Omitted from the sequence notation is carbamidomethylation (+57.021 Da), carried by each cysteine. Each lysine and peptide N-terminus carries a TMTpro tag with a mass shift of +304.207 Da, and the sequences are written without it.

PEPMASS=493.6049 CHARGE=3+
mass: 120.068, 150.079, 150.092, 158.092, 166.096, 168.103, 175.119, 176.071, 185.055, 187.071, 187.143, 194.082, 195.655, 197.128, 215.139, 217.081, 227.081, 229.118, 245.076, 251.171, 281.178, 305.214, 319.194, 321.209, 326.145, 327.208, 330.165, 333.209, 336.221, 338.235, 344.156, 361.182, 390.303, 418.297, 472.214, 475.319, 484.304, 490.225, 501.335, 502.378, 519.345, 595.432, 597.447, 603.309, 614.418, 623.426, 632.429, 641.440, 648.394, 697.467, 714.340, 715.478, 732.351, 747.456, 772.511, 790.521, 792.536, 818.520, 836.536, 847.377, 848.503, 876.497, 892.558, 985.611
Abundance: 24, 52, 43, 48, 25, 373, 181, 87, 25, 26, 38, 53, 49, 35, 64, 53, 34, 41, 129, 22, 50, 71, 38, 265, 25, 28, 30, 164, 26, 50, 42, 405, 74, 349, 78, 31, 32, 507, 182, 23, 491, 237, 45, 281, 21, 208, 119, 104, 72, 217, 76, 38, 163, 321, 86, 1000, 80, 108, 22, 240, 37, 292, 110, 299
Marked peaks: 158.092: y1-17, 175.119: y1, 187.071: internal-EG, 187.143: internal-TL-28, 197.128: internal-TL-18, 215.139: internal-TL, 217.081: internal-DE-28, 229.118: internal-LD, 245.076: internal-DE, 305.214: whole tag, 330.165: internal-TLD, 344.156: y3-17, 361.182: y3, 390.303: a1, 418.297: b1, 472.214: y4-18, 490.225: y4, 501.335: b2-18, 519.345: b2, 603.309: y5, 614.418: b3-18, 632.429: b3, 714.340: y6-18, 732.351: y6, 747.456: b4, 847.377: y7, 848.503: a5, 876.497: b5
First choice: ITLDELEGER
Assignment confidence: almost certain, 99%
Modifications: only the fixed ones
Monoisotopic mass: 1477.7949 Da
Precursor mass error: -1.4 ppm

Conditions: enzyme=trypsin. What were the spectra measured on? Orbitrap Exploris 480. These are deconvoluted peaks, so an ion of higher charge, the precursor included, can appear at its 1+ m/z.